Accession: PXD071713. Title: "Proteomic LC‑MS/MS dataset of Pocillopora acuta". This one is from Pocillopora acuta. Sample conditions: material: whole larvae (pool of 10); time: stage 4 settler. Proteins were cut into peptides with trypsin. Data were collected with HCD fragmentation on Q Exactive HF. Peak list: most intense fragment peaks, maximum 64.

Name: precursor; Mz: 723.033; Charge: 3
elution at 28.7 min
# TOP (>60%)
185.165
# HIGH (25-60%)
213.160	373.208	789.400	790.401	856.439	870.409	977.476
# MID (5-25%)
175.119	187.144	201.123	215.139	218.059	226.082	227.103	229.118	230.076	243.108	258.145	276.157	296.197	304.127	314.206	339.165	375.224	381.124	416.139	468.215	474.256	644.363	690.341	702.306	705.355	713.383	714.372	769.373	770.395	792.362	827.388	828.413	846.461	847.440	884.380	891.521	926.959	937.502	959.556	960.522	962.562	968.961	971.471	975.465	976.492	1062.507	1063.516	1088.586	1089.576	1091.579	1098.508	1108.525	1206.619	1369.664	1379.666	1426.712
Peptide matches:
* IVANDDLGYDEASSDTLLKK: 90%
Monoisotopic mass: 2166.0692 Da; Explained intensity: 25%; Measured neutral mass: 2166.077 Da; Residues the ladder does not order: I1-V2, A3-D6, S13-K20
Annotated peaks: 891.521: y8, 962.562: y9, 1091.579: y10, 1206.619: y11, 1369.664: y12, 1426.712: y13, 770.395: y14²⁺, 213.160: b2, 705.355: y13-NH3²⁺, 968.961: y18-H2O²⁺, 185.165: a2, 416.139: internal-ANDD
Another precursor seems to contribute: VITLSDSAGTIHDPDGITPEK (3+, m/z 722.70): 276.157: y2, 314.206: b3, 373.208: y3, 474.256: y4, 644.363: y6, 856.439: y8, 971.471: y9, 1108.525: y10